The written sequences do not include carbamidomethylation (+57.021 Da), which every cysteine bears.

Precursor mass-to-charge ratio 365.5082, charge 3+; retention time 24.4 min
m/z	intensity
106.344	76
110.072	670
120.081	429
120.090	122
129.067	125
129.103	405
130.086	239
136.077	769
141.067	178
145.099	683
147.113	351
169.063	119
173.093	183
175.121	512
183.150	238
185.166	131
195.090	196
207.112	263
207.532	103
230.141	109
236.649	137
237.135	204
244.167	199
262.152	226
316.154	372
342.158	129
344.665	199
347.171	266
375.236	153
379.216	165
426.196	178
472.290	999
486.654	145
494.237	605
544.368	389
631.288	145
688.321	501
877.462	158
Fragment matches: {"imm(Y)": 136.077, "a2": 145.099, "imm(H)": 110.072, "y4": 494.237, "y6": 688.321, "imm(F)": 120.081, "y5++": 316.154, "y3": 347.171, "y6++": 344.665, "int(GH)": 195.090, "b2": 173.093, "y7++": 426.196, "int(GHF)": 342.158}
Ranking:
1) TAAYGHFGRD | 99%
Modified residues: none
Bond coverage: 6 of 9
Residues the ladder does not order: T1-A2, G8-D10

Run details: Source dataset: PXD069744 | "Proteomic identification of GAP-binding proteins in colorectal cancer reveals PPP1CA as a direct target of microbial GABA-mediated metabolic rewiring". Biological source: Homo sapiens. Conditions of this sample: strain: RKO; material: cell lysate; health: colorectal cancer; treatment: glyceraldehyde 3-phosphate. The peptides come from proteins digested with trypsin. Spectra from Orbitrap Fusion Lumos, fragmentation method HCD.